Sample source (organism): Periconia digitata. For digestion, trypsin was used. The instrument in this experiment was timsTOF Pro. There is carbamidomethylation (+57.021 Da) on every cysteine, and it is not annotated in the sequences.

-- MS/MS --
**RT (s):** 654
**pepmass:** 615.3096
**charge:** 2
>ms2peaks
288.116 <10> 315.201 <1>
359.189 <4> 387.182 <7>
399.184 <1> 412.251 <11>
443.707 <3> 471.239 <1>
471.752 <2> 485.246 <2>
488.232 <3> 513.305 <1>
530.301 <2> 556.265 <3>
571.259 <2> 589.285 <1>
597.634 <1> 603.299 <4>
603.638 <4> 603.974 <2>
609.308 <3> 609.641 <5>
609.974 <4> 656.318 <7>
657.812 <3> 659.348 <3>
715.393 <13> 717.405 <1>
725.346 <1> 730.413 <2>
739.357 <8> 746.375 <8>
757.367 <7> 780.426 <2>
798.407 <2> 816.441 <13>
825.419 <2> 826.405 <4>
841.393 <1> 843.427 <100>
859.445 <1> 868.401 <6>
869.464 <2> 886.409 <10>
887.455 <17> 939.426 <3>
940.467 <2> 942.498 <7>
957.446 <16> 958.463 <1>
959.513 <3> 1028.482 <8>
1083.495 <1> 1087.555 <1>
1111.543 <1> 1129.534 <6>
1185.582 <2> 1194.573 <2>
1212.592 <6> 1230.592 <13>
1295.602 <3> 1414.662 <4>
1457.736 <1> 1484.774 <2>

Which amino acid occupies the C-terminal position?
That is arginine (R).

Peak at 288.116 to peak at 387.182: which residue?
A residue mass of 99.068, that of valine (V), matches the observed gap of 99.066.

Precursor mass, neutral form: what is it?
The calculation (m/z − 1.00728) × 2 returns 1228.605 Da.

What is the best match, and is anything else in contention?
TGEVPSEQQVR [0.99]

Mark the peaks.
530.30 = y(4), 659.35 = y(5), 746.38 = y(6), 843.43 = y(7), 942.50 = y(8), 471.75 = y(8)++, 288.12 = b(3), 387.18 = b(4), 571.26 = b(6), 825.42 = y(7)-H2O, 826.41 = y(7)-NH3, 1111.54 = y(10)-NH3, 556.27 = y(10)-NH3++, 359.19 = a(4)